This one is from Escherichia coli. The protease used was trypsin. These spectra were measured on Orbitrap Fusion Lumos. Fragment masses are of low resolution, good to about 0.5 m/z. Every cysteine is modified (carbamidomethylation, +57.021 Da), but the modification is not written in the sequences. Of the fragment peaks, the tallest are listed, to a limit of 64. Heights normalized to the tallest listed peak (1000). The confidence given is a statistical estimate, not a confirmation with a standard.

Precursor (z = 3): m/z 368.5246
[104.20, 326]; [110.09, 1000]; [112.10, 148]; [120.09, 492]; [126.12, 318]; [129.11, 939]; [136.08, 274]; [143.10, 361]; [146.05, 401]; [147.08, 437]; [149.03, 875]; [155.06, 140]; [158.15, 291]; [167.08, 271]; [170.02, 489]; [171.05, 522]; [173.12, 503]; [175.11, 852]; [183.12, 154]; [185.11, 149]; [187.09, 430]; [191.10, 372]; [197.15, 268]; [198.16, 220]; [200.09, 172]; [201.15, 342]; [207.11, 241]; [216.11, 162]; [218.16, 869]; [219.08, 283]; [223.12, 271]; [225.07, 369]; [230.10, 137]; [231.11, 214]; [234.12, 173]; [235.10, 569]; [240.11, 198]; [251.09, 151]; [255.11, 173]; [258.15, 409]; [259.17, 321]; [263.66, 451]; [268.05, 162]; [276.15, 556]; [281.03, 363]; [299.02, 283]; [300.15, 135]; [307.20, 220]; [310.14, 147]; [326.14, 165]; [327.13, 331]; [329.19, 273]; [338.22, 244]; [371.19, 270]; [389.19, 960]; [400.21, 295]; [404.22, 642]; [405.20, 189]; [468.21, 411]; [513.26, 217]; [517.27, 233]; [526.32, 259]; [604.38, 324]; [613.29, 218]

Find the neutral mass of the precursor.
1102.552 Da [(m/z − 1.00728) × 3].

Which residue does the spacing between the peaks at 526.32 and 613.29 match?
The match is serine (S): gap 86.97, residue mass 87.03.

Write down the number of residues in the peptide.
It contains 9 residues.

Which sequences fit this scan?
1. QSQFSHITR (confidence 0.99)

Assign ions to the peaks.
110.09: imm. H
389.19: y(3)+
175.11: y(1)+
276.15: y(2)+
120.09: imm. F
263.66: y(4)++
371.19: y(3)-H2O+
526.32: y(4)+
307.20: y(5)++
613.29: y(5)+
326.14: b(3)-H2O+ or y(8)+++
216.11: b(2)+

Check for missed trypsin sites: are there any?
No missed cleavages.

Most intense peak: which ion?
Peak at m/z 110.09, assigned imm. H: the immonium ion of histidine.

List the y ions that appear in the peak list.
y1, y2, y3, y4 and y5.

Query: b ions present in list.
b2.